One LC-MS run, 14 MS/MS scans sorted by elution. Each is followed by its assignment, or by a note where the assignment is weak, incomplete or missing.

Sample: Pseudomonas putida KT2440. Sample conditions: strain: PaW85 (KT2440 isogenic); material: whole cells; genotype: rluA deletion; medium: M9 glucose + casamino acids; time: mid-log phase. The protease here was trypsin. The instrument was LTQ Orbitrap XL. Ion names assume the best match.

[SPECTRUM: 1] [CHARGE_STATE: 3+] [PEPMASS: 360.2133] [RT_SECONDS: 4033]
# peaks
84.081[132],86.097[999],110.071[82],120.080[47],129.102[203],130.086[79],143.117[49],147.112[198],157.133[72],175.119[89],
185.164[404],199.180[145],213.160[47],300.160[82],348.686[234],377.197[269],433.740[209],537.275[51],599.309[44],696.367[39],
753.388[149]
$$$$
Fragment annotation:
147.112	y1 +K
599.309	y5
300.160	y5++
696.367	y6 +P
348.686	y6++
753.388	y7 +G
377.197	y7++
433.740	y8++ +L
213.160	b2 +VL
129.102	y1-H2O
130.086	y1-NH3
185.164	a2
84.081	imm. K-NH3
86.097	imm. L/I
110.071	imm. H
Candidate peptides:
#1 VLLGPHVSEK 99%

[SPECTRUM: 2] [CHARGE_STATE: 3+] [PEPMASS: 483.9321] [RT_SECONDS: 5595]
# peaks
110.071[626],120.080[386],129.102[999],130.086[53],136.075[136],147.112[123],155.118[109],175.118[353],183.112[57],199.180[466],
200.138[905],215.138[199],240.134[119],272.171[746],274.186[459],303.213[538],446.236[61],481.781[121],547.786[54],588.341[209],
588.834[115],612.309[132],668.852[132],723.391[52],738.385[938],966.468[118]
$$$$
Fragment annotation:
175.118	y1 +R
303.213	y2 +K
966.468	y7
547.786	y8++ +K
612.309	y9++ +E
668.852	y10++ +L
446.236	y10+++
199.180	a2
120.080	imm. F
Candidate peptides:
#1 LLEKFC[Carbamidomethyl]IQDKR 99%

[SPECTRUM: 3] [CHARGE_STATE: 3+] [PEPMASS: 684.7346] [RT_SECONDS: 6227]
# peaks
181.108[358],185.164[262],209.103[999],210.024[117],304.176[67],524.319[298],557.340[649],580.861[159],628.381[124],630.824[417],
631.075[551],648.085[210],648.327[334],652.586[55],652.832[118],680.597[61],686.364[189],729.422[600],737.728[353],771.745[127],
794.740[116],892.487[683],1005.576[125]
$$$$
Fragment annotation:
557.340	y5
628.381	y6 +A
729.422	y7 +T
892.487	y8 +Y
1005.576	y9 +L
524.319	b9++
580.861	b10++ +L
185.164	a2
Candidate peptides:
#1 IVDKHKVNILYTAPTAIR 90%

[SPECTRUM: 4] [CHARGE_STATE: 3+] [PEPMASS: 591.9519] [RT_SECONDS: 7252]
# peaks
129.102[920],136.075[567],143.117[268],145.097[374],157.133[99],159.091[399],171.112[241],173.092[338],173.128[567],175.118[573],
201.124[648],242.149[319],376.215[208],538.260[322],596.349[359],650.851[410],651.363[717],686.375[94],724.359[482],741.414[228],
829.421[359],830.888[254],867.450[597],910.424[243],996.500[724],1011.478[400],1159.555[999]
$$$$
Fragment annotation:
376.215	y4
867.450	y8
996.500	y9 +E
1159.555	y10 +Y
830.888	y15++
201.124	b2 +LS
129.102	y1-H2O
173.128	a2
136.075	imm. Y
159.091	imm. W
Candidate peptides:
#1 LSGNGWYETDFKTGAK 90%

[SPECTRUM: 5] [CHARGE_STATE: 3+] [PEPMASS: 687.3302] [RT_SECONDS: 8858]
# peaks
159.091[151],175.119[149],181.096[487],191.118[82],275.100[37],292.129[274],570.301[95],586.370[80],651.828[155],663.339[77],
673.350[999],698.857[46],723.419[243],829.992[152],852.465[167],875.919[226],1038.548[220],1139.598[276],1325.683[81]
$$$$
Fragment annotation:
175.119	y1 +R
586.370	y5
723.419	y6 +H
852.465	y7 +E
1038.548	y8 +W
1139.598	y9 +T
570.301	y9++
1325.683	y10 +W
663.339	y10++
698.857	y11++ +A
292.129	b2 +YQ
875.919	y14-NH3++
275.100	b2-NH3
159.091	imm. W
Candidate peptides:
#1 YQQNEAWTWEHQALVR isolated at M+1 85%
#2 YQENEAWTWEHQALVR 5%

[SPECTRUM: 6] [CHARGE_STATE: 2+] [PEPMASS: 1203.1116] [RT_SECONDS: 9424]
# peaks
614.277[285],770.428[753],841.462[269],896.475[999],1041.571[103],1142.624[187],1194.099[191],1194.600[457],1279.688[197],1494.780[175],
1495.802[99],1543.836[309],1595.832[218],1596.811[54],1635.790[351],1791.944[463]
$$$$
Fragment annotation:
770.428	y6
841.462	y7 +A
1041.571	y9 +SL
1142.624	y10 +T
1279.688	y11 +H
1494.780	y14 +GSA
1595.832	y15 +T
1791.944	y17 +PV
896.475	y17++
614.277	b6
1635.790	b17
1194.099	prec-H2O++
1194.600	prec-NH3++
Candidate peptides:
#1 VGVNEDPVTGSAHTSLAPLWAQR 90%

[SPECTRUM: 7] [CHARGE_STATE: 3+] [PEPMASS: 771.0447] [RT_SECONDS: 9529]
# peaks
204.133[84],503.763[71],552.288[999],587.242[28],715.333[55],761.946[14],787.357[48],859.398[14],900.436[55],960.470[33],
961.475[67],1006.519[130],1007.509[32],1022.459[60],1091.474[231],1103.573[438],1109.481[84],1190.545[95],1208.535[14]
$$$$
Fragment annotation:
204.133	y2 +GK
1006.519	y9
503.763	y9++
1103.573	y10 +P
552.288	b5
715.333	b6 +Y
859.398	b8 +SG
1022.459	b9 +Y
1109.481	b10 +S
1208.535	b11 +V
1091.474	b10-H2O
1190.545	b11-H2O
587.242	internal PPNYD
Candidate peptides:
#1 VDSHLYSGYSVPPNYDSLIGK 90%

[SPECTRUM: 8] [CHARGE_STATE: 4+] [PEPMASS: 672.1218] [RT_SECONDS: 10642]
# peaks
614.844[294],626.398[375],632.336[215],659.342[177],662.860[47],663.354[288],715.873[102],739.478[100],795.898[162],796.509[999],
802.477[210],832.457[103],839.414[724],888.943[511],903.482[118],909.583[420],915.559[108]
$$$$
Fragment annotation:
632.336	y5
832.457	y7 +TV
903.482	y8 +A
659.342	y12++
715.873	y13++ +L
795.898	y14++ +C[Carbamidomethyl]
839.414	y15++ +S
888.943	y16++ +V
626.398	b6
739.478	b7 +L
796.509	b8 +G
909.583	b9 +I
Candidate peptides:
#1 RVVITGLGIVSC[Carbamidomethyl]LGNDKATVTENLR 90%

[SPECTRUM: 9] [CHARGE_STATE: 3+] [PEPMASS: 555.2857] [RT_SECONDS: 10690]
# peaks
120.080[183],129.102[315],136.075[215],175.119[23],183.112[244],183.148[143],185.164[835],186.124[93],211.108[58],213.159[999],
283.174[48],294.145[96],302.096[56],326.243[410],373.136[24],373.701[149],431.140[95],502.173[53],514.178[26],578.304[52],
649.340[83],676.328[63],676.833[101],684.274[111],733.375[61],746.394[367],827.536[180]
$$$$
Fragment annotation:
175.119	y1 +R
578.304	y4 +FQQ
649.340	y5 +A
746.394	y6 +P
373.701	y6++
676.328	b6
120.080	imm. F
136.075	imm. Y
Candidate peptides:
#1 AYDNVIEIPAFQQR 90%

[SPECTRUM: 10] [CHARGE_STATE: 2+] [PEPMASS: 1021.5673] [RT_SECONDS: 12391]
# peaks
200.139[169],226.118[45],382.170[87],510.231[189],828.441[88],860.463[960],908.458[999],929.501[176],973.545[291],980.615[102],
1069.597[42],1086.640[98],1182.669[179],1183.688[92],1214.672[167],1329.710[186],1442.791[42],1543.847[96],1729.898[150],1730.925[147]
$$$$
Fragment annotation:
860.463	y8
973.545	y9 +L
1086.640	y10 +L
1214.672	y11 +Q
1329.710	y12 +D
1442.791	y13 +L
1543.847	y14 +T
1729.898	y16 +GE
929.501	y17++ +K
828.441	b8
1069.597	b10 +QL
1182.669	b11 +L
200.139	internal AK
Candidate peptides:
#1 LAKGETLDQLLPEAFAVAR 50%
#2 LAKGETLDQILPEAFAVAR 50%

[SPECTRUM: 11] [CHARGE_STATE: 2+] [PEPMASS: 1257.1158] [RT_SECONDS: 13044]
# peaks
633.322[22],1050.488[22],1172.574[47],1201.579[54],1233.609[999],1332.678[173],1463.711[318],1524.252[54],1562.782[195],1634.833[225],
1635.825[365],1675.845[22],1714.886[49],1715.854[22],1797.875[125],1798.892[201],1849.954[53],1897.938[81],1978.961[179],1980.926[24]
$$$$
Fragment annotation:
633.322	y6
1233.609	y11
1332.678	y12 +V
1463.711	y13 +M
1562.782	y14 +V
1675.845	y15 +L
1849.954	y17 +SS
1050.488	b10
Candidate peptides:
#1 SMMSVQSSLVMVPINEFGTEAQK 90%

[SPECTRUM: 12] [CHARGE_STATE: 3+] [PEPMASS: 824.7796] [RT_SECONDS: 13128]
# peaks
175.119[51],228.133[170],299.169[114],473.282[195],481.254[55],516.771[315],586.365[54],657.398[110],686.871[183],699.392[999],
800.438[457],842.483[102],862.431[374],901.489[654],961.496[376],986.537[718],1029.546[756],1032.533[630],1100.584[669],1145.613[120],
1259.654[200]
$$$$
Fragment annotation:
175.119	y1 +R
699.392	y5
800.438	y6 +T
901.489	y7 +T
1029.546	y8 +Q
1100.584	y9 +A
862.431	b8
961.496	b9 +V
481.254	b9++
1032.533	b10 +A
516.771	b10++
1145.613	b11 +L
1259.654	b12 +N
686.871	b13++ +L
228.133	internal LN
299.169	internal ALN
Candidate peptides:
#1 KALGDDYVVALNLAQTTPQWLR 99%

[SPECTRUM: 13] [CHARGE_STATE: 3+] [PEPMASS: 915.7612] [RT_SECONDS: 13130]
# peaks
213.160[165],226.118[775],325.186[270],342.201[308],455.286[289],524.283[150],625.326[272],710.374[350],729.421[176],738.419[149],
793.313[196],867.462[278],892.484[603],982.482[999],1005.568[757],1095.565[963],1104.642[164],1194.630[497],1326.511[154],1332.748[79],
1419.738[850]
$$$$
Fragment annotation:
524.283	y4
625.326	y5 +T
738.419	y6 +L
867.462	y7 +E
982.482	y8 +D
1095.565	y9 +I
1194.630	y10 +V
1419.738	y12 +PQ
710.374	y12++
793.313	b7
1326.511	b12
226.118	internal PQ
325.186	internal PQV
Candidate peptides:
#1 GPMQDTYPEGSYPQVIDELTYSVR 90%
Probably mixed in: VIELIKNEMGGKVDLVIYSLASPVR/3 at m/z 915.19, with b2 213.160, b3 342.201, b4 455.286, y7 729.421, y8 892.484, y9 1005.568, y10 1104.642, y12 1332.748

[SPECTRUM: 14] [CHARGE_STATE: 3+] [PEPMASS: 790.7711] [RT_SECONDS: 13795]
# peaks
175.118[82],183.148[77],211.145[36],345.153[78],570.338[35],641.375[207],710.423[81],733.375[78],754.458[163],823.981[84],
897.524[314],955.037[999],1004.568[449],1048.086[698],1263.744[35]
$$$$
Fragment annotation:
175.118	y1 +R
570.338	y5
641.375	y6 +A
754.458	y7 +L
1263.744	y12
710.423	y13++ +R
823.981	y15++ +QV
897.524	y16++ +F
955.037	y17++ +D
1004.568	y18++ +V
1048.086	y19++ +S
345.153	b4-H2O
Candidate peptides:
#1 AGFSVDFQVRPDLAILAIQGPR 99%